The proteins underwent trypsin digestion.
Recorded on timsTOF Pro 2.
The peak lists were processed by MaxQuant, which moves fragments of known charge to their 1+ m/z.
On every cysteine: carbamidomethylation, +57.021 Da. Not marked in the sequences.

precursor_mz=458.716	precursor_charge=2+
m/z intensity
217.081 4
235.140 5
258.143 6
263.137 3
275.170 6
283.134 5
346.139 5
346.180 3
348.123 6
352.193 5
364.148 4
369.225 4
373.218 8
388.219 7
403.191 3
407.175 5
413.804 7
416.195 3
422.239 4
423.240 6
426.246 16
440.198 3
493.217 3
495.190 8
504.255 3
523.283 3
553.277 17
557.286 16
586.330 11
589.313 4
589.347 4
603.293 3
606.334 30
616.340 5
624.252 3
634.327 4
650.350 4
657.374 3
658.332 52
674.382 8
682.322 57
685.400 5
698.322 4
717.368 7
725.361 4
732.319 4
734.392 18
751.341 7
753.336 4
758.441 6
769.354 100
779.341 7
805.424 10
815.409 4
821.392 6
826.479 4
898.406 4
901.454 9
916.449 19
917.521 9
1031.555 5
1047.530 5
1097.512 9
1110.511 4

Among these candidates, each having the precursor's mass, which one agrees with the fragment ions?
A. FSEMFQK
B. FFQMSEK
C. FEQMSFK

FSEMFQK, choice A. Count the b and y ions that match: 7 for A, 1 for B and 1 for C.

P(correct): 99%
Fragment matches: y2-NH3+ at 258.143, y2+ at 275.170, b3-H2O+ at 346.139, SEM internal at 348.123, b3+ at 364.148, MFQ internal at 407.175, y3+ at 422.239, b4+ at 495.190, y4+ at 553.277, b5-H2O+ at 624.252, y5+ at 682.322, y6-H2O+ at 751.341, y6+ at 769.354